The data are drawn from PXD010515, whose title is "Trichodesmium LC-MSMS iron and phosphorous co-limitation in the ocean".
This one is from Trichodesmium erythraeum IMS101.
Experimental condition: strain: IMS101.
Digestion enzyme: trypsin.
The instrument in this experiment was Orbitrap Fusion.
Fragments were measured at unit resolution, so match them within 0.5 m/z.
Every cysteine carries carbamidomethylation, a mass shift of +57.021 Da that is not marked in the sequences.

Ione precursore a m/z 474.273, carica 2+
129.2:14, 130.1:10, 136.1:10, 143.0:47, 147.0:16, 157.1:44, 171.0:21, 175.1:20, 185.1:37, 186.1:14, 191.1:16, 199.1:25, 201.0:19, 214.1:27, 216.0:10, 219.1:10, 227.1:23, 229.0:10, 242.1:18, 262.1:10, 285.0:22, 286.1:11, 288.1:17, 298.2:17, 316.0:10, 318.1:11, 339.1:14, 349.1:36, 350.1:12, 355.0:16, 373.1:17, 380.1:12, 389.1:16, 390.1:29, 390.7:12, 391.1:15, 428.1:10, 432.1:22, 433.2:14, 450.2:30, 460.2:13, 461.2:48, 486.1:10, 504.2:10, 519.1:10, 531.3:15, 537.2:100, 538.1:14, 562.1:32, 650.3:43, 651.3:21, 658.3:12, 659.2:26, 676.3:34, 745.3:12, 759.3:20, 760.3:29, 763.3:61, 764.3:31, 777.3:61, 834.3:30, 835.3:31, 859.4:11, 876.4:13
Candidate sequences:
  LALLSTSDK: 0.99
Modifications: none; Chemical formula: C41H74N10O15; Explained intensity: 37%; Source protein: Bifunctional purine biosynthesis protein PurH (purH, Q116T4)
Peaks accounted for: 147.0 y1, 157.1 a2, 185.1 b2, 262.1 y2, 298.2 b3, 349.1 y3, 350.1 y3 M+1, 432.1 y4-H2O, 450.2 y4, 537.2 y5, 538.1 y5 M+1, 650.3 y6, 651.3 y6 M+1, 745.3 y7-H2O, 763.3 y7, 764.3 y7 M+1, 834.3 y8